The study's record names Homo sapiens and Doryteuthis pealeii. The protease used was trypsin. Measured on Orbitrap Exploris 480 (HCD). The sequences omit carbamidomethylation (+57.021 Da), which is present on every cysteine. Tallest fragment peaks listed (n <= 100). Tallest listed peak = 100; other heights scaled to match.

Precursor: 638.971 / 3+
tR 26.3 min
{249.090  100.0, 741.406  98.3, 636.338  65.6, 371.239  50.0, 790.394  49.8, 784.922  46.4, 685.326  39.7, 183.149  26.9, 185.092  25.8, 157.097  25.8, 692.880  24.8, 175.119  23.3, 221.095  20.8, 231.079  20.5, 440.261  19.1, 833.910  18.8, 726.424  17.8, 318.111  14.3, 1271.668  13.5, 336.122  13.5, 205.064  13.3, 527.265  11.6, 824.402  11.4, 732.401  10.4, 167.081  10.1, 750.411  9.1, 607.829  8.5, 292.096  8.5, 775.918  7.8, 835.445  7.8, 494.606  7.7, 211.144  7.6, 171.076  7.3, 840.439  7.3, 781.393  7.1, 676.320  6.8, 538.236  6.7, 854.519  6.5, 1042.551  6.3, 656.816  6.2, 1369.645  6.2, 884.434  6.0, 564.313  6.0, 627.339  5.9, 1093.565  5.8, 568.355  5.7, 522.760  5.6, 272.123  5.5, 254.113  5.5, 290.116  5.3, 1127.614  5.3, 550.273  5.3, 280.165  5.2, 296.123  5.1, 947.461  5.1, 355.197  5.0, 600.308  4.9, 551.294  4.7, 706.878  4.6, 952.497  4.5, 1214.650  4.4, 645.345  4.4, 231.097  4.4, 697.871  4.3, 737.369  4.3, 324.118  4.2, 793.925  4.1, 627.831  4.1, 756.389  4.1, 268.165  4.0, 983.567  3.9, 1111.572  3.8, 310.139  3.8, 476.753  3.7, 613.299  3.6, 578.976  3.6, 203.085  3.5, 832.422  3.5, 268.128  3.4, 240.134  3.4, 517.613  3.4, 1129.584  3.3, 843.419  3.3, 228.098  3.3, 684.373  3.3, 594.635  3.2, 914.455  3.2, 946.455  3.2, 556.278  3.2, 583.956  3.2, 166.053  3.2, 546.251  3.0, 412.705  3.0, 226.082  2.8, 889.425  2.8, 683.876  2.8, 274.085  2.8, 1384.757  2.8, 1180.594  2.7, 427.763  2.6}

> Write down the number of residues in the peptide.
18 amino acid residues.

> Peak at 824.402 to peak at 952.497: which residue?
The step is 128.095; lysine (K) has residue mass 128.095 and matches it.

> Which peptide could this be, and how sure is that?
1) M[Oxidation]TSPIGSGSEKSAKS[Phospho]PVR	almost certain, 99%

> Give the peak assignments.
y(1)	175.12
internal PI-CO	183.15
b(2)-CH4SO	185.09
internal PI	211.14
a(2)	221.10
b(2)-H2O	231.08
b(2)	249.09
internal PIG	268.17
b(3)-CH4SO	272.12
b(3)-H2O	318.11
b(3)	336.12
internal SPIG	355.20
y(3)	371.24
y(7)++	412.71
y(8)-H3PO4++	427.76
y(4)-H3PO4	440.26
y(8)++	476.75
y(15)+++	527.27
y(4)	538.24
y(16)+++	556.28
y(11)-H3PO4++	564.31
y(5)-H3PO4	568.36
y(12)-H3PO4++	607.83
y(11)++	613.30
y(13)-H3PO4++	636.34
y(12)++	656.82
y(13)-H2O++	676.32
y(13)++	685.33
y(14)-H3PO4++	692.88
y(7)-H3PO4	726.42
y(6)	737.37
y(15)-H3PO4++	741.41
y(15)-H2O++	781.39
y(16)-H3PO4++	784.92
y(15)++	790.39
y(7)	824.40
y(16)++	833.91
y(17)-H3PO4++	835.45
y(8)-H3PO4	854.52
y(17)++	884.43
y(8)	952.50
y(9)-H3PO4	983.57
y(11)-H3PO4	1127.61
y(12)-H3PO4	1214.65
y(13)-H3PO4	1271.67
y(13)	1369.65
y(14)-H3PO4	1384.76